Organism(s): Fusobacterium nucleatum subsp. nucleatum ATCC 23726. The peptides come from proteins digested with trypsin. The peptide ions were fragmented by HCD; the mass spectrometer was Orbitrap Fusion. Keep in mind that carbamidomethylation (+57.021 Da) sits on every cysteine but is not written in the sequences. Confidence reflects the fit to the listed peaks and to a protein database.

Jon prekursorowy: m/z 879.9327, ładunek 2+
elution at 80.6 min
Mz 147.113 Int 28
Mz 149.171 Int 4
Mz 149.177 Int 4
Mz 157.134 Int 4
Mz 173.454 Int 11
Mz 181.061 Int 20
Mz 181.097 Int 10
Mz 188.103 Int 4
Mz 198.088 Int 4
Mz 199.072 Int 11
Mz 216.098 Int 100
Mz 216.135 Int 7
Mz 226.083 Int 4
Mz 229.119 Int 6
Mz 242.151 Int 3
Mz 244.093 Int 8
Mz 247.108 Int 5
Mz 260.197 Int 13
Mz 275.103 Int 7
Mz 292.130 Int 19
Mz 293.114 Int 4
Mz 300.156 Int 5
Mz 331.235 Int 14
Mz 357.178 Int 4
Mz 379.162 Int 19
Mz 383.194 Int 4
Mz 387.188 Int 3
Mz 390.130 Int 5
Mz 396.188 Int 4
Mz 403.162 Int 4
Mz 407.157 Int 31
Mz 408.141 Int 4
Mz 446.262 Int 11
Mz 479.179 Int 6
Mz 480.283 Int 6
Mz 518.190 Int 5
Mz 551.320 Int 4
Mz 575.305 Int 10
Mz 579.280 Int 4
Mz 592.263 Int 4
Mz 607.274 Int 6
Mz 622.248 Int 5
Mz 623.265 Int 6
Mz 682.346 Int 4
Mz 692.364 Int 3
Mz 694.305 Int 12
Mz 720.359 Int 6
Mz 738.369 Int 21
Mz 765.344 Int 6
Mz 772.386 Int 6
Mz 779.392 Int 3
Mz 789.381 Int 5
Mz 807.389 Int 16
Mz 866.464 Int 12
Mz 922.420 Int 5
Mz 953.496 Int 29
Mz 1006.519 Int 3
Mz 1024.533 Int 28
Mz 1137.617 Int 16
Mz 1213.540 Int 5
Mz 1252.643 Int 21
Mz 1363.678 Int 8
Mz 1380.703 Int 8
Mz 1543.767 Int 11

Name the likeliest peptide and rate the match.
- SQYQDLASKYEDALK (0.99)

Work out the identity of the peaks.
y1	147.113
a2	188.103
b2-H2O	198.088
b2-NH3	199.072
b2	216.098
SK internal	216.135
DL internal	229.119
QD internal	244.093
y2	260.197
YE-H2O internal	275.103
QY internal	292.130
YE internal	293.114
DLA internal	300.156
y3	331.235
QDL internal	357.178
b3	379.162
DLAS internal	387.188
YED-H2O internal	390.130
YQD internal	407.157
YED internal	408.141
y4	446.262
YEDA internal	479.179
y5	575.305
b5	622.248
y12-NH3 2+	682.346
y6-H2O	720.359
y6	738.369
y13 2+	772.386
y7	866.464
y8	953.496
y9-H2O	1006.519
y9	1024.533
y10	1137.617
y11	1252.643
y12-NH3	1363.678
y12	1380.703
y13	1543.767

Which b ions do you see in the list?
b2, b3 and b5.